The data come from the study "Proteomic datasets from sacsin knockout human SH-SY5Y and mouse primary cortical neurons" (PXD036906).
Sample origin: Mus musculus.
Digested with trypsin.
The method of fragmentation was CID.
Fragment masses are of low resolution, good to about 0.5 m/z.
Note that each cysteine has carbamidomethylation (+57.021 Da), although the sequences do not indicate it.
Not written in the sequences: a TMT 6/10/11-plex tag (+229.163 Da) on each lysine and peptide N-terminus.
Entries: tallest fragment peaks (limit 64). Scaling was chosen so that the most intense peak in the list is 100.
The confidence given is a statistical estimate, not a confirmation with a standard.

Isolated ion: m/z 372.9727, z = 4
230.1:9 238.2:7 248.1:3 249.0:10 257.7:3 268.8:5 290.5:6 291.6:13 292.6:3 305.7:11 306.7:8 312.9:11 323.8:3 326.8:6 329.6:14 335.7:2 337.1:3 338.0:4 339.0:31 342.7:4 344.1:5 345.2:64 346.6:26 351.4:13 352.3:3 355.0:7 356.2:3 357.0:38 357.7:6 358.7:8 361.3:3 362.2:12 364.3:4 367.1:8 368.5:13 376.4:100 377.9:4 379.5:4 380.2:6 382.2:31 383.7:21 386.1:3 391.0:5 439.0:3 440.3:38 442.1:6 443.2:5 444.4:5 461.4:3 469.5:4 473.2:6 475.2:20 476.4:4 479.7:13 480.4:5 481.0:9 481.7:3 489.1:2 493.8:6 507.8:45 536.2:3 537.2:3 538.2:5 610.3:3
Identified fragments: 376.4 -> y(1); 475.2 -> y(2); 383.7 -> y(5)^2+; 440.3 -> y(6)^2+; 345.2 -> b(1); 473.2 -> b(2); 610.3 -> b(3); 305.7 -> b(3)^2+; 362.2 -> b(4)^2+; 507.8 -> b(7)^2+; 339.0 -> b(7)^3+; 368.5 -> p-H2O^4+; 476.4 -> y(2) 13C
Rank 1: DQHLGPHVK 0.99
PTMs: only the fixed ones; Formula: C61[13C]8H111N17[15N]2O17; Backbone bonds with an ion: 6 of 8; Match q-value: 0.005; Protein's organism: Mus musculus